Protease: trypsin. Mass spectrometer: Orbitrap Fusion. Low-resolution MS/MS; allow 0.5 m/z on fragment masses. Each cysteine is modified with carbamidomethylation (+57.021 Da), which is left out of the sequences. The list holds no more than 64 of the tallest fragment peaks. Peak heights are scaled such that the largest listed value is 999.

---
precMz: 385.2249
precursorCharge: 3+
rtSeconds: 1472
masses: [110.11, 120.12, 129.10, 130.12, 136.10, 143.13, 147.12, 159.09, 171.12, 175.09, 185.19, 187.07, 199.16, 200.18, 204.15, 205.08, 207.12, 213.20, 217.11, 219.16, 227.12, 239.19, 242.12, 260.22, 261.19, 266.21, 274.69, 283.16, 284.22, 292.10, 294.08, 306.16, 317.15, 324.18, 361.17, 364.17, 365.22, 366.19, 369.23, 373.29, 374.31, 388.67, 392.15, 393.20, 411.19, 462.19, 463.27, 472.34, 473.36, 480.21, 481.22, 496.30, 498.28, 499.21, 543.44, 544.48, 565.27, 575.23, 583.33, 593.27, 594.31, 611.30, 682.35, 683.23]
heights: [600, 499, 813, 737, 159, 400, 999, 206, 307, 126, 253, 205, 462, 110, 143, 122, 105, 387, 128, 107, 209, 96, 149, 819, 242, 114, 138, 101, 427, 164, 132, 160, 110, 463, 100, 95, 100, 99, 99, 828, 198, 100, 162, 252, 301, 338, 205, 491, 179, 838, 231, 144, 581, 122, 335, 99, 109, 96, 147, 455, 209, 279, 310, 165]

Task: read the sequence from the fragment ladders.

The precursor at m/z 385.2249, charge 3+, has a neutral mass of 1152.653 Da.

y series | from C-terminus | start H2O + H+ (19.018):
y1 147.12: +128.10 = K/Q
y2 260.22: +113.10 = L/I
y3 373.29: +113.07 = L/I
y4 472.34: +99.05 = V
y5 543.44: +71.10 = A
End of the y ladder to MH+: 610.22 = an unassigned stretch

For the b series, read from the N-terminus and start from a proton (1.007):
b? 187.07: +186.06 = a mass that would fit W, or A + D, or E + G, or S + V
b? 324.18: +137.11 = H
b? 411.19: +87.01 = S
b? 498.28: +87.09 = S
b? 611.30: +113.02 = L/I
b? 682.35: +71.05 = A

These singly charged ions give only part of the sequence: (186.06 Da)HSSLAVLL(K/Q). L = Leu or Ile.

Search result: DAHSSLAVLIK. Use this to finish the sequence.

186.06: DA, 186.064 by calculation
Peptide mass: 1152.650 Da (calculated).

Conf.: high, 99%
Peak labels:
y1	147.12
y3	373.29
y2	260.22
y1-18	129.10
Imm-H	110.11
b5	498.28
y4	472.34
b3	324.18
y5	543.44
b7	682.35
b4	411.19
b6	611.30
b4-18	393.20
a2	159.09
b2	187.07
y3 iso1	374.31
y4 iso1	473.36
b7 iso1	683.23
b3-18 or b6(2+)	306.16
b5 iso1	499.21
y5 iso1	544.48